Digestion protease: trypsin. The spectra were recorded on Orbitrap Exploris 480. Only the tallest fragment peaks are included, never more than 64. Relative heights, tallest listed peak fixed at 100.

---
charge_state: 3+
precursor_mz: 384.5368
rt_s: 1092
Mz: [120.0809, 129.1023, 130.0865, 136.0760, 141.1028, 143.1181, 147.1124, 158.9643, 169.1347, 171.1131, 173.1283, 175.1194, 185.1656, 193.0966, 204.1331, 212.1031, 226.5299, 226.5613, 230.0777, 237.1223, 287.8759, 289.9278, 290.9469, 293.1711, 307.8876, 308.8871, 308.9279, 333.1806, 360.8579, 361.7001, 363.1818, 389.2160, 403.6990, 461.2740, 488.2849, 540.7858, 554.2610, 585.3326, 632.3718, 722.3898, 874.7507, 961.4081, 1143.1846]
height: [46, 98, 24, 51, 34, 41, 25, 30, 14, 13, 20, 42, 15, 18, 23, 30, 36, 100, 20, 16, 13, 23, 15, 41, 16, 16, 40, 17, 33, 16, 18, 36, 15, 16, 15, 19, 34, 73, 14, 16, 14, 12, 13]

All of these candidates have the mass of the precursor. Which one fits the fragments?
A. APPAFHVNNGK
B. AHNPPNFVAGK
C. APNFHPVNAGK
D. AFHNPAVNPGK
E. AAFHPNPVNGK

The peptide is APNFHPVNAGK (C). Per candidate, the matched b and y ions number 3 for A, 3 for B, 9 for C, 5 for D and 3 for E.

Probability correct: 99%
Assignments:
120.0809: imm F
129.1023: y1-H2O
130.0865: y1-NH3
141.1028: a2
147.1124: y1
204.1331: y2
293.1711: y6²⁺
360.8579: y10³⁺
361.7001: y7²⁺
389.2160: y4
488.2849: y5
540.7858: y10²⁺
585.3326: y6
722.3898: y7